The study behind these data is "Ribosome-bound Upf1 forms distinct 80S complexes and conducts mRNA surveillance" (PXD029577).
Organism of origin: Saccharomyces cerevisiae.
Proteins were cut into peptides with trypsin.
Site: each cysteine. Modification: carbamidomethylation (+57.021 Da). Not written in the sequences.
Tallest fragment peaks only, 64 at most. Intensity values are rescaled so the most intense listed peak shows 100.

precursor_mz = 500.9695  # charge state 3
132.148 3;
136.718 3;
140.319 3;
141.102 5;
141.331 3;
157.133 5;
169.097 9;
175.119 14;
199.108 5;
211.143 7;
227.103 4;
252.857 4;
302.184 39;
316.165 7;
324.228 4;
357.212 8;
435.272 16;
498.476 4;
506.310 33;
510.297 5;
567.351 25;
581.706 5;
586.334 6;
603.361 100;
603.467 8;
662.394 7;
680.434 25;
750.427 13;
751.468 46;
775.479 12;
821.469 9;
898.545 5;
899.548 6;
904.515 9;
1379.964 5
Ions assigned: 141.10 is internal PA-28; 169.10 is internal PA; 175.12 is y1; 211.14 is internal PL; 302.18 is y5^2+; 316.17 is internal AFP; 324.23 is internal PLL; 357.21 is b3; 435.27 is y3; 506.31 is y4; 567.35 is b5; 586.33 is y5-17; 603.36 is y5; 680.43 is b6; 750.43 is y6; 751.47 is b7; 821.47 is y7; 898.55 is b8; 899.55 is b8 M+1
Candidate: KLDPLLAFPAFLR, very high
Theoretical neutral mass: 1499.8864 Da
Error: +0.2 ppm
Backbone bonds with an ion: 8 of 12
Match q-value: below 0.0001
Protein: Mannosyl phosphorylinositol ceramide synthase SUR1 (SUR1, P33300)
Location: 146-158
Organism: Saccharomyces cerevisiae
Order not fixed by the main ion series: K1-D3, P4-L5, F11-L12